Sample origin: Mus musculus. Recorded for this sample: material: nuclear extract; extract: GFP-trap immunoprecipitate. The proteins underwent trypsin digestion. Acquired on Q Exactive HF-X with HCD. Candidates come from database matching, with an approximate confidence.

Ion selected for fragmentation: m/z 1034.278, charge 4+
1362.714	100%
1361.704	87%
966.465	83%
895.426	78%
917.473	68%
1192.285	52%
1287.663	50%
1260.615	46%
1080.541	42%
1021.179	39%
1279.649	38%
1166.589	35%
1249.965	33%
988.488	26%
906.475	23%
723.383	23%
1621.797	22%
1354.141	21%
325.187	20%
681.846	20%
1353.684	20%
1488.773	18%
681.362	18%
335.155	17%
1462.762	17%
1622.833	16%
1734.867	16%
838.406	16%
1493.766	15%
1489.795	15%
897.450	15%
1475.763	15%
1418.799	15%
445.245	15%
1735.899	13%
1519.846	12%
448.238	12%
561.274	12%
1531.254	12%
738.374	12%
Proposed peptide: QSPLNINGASYLRLPWVNPYMEGATPAIYPFLDSPNK, weak
Neutral mass: 4133.083 Da
Peak annotations:
- y12 M+1, 1362.714
- y12, 1361.704
- y8, 917.473
- y9, 1080.541
- internal PLN, 325.187
- y12 2+, 681.362
- y13, 1462.762
- y4, 445.245